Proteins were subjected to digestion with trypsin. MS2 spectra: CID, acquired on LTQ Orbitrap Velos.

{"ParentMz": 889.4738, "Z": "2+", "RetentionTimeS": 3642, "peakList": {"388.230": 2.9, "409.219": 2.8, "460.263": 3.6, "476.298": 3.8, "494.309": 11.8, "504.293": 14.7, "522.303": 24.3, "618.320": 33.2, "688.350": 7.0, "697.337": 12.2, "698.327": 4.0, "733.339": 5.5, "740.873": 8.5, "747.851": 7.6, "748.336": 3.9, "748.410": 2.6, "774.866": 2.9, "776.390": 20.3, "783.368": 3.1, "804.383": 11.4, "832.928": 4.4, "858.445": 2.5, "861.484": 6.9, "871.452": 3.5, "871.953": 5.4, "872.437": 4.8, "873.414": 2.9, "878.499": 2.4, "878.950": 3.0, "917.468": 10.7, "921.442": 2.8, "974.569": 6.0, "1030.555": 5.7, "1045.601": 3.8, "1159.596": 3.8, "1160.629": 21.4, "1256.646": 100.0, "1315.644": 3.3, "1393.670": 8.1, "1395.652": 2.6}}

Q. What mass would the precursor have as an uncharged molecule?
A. It comes to 1776.933 Da, via (m/z − 1.00728) × 2.

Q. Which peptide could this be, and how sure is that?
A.
1) LIASHPEILADTENVR (confidence 0.99)

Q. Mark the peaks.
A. 388.230: y3, 618.320: y5, 804.383: y7, 917.468: y8, 1030.555: y9, 1159.596: y10, 1256.646: y11, 740.873: y13++, 776.390: y14++, 832.928: y15++, 522.303: b5, 861.484: b8, 974.569: b9, 1045.601: b10, 1160.629: b11, 688.350: y12-H2O++, 504.293: b5-H2O, 494.309: a5, 409.219: int(IASH)

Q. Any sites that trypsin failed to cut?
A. There are none.

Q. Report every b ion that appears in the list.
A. b5, b8, b9, b10 and b11.